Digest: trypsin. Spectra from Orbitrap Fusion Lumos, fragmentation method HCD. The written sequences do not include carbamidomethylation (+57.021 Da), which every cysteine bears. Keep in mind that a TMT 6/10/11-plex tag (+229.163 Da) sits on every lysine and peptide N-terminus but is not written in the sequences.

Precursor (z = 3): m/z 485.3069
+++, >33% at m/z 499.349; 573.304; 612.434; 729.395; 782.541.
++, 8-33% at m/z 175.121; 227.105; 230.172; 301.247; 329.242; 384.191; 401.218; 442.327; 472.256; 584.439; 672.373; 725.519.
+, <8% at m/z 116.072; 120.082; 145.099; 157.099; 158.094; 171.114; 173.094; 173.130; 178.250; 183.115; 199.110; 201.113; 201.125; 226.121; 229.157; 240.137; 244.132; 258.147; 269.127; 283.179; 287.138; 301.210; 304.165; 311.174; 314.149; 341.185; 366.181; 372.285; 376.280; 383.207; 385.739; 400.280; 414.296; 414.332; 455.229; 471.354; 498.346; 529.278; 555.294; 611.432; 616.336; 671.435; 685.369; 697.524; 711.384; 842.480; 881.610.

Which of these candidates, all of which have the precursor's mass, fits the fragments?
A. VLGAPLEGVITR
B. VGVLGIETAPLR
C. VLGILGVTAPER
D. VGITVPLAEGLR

Option C: VLGILGVTAPER. The b and y ions that match come to 4 for A, 2 for B, 16 for C and 3 for D.

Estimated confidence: secure, 99%
Peak annotations: 145.099 int(TA-CO), 157.099 int(GV), 158.094 y(1)-NH3, 171.114 int(LG), 173.094 int(TA), 173.130 int(VT-CO), 175.121 y(1), 183.115 int(VT-H2O), 199.110 int(PE-CO), 201.113 y(3)++, 201.125 int(VT), 227.105 int(PE), 230.172 intact tag, 240.137 int(GVT-H2O), 258.147 int(GVT), 287.138 y(2)-NH3, 301.247 a(1), 304.165 y(2), 329.242 b(1), 383.207 y(3)-H2O, 384.191 y(3)-NH3, 401.218 y(3), 414.332 a(2), 442.327 b(2), 455.229 y(4)-NH3, 471.354 a(3), 472.256 y(4), 499.349 b(3), 555.294 y(5)-H2O, 573.304 y(5), 584.439 a(4), 612.434 b(4), 672.373 y(6), 697.524 a(5), 711.384 y(7)-H2O, 725.519 b(5), 729.395 y(7), 782.541 b(6), 842.480 y(8), 881.610 b(7)